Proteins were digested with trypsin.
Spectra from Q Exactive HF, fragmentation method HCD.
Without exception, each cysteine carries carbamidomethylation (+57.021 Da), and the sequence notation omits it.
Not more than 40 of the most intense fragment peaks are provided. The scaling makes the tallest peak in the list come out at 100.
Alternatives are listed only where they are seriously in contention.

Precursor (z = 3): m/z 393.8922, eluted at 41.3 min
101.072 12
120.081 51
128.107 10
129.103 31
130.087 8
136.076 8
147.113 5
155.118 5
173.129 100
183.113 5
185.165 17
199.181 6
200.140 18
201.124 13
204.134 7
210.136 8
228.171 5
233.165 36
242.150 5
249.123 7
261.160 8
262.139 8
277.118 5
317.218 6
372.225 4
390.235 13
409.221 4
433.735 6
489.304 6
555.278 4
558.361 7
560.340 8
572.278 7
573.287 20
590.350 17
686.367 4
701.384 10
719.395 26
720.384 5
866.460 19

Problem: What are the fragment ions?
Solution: 147.113: y1 +K; 262.139: y2 +D; 390.235: y3 +K; 489.304: y4 +V; 590.350: y5 +T; 719.395: y6 +E; 866.460: y7 +F; 433.735: y7²⁺; 201.124: b2 +TV; 129.103: y1-H2O; 130.087: y1-NH3; 372.225: y3-H2O; 701.384: y6-H2O; 183.113: b2-H2O; 173.129: a2; 228.171: int VK; 233.165: int LF-CO; 249.123: int FE-CO; 261.160: int LF; 277.118: int FE; 120.081: immonium F

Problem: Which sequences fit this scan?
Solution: TVLFETVKDK (0.99)

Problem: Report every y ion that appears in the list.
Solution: y1, y2, y3, y4, y5, y6 and y7.

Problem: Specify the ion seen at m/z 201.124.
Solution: mz=201.124; ion=b2; description=the first 2 residues (TV), charge 1+